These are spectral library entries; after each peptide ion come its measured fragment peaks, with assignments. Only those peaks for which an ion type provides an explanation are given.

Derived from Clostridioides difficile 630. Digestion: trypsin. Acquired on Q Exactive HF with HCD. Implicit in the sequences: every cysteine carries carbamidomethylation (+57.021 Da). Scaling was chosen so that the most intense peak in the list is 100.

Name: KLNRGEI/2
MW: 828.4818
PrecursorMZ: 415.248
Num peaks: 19
129.114 1 imm R
132.102 6 y1
224.175 3 b2-H2O
225.160 1 b2-NH3
243.136 1 y2-H2O
271.150 1 internal-NR
341.188 7 b6-NH3^2
349.701 4 b6^2
384.235 2 internal-LNR
406.735 18 prec-NH3^2
474.267 2 y4
570.300 8 y5-H2O
571.288 6 y5-NH3
588.311 70 y5
681.368 5 b6-NH3
683.381 1 y6-H2O
684.370 3 y6-NH3
698.391 4 b6
701.395 100 y6
Reliability: high

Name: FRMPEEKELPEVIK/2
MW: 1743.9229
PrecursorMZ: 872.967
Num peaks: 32
120.081 8 imm F
129.103 63 y1-H2O
130.087 28 y1-NH3
147.113 55 y1
199.107 11 internal-PE-CO
227.103 40 internal-PE
260.197 40 y2
287.151 32 b2-NH3
304.176 29 b2
326.171 48 internal-PEV
359.265 19 y3
435.217 16 b3
439.253 14 internal-LPEV
524.244 9 b8^2
580.794 10 b9^2
585.360 66 y5
661.317 11 b5
693.841 45 b11^2
698.440 9 y6
743.374 69 b12^2
790.363 12 b6
799.916 43 b13^2
863.955 9 prec-H2O^2
864.455 12 prec-NH3^2
918.442 17 b7
1047.502 59 b8
1132.579 33 a9
1160.573 100 b9
1386.690 15 b11
1457.741 12 a12
1485.740 12 b12
1486.731 16 b12 iso1
Reliability: high